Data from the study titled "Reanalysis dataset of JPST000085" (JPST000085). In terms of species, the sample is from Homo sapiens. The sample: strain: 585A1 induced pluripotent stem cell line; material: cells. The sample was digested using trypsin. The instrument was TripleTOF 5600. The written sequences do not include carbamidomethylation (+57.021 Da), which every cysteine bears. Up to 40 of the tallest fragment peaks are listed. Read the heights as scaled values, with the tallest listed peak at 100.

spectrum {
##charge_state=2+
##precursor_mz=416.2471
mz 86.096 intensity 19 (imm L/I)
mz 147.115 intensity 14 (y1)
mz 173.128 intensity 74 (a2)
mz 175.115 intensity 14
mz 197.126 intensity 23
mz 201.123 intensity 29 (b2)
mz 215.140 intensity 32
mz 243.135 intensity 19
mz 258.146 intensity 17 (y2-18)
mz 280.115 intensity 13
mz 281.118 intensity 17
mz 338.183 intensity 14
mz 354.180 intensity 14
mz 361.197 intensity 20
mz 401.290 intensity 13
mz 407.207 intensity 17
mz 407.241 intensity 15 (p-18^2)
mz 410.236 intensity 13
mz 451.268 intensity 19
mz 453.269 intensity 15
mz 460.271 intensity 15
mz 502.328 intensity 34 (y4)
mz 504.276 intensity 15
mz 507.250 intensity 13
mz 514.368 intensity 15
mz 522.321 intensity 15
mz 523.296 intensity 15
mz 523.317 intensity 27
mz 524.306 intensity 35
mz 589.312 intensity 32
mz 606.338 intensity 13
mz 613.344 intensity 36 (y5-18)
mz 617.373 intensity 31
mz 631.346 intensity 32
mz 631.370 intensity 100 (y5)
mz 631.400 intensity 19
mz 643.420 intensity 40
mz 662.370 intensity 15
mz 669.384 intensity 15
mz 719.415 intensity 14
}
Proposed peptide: SLELLEK, 0.80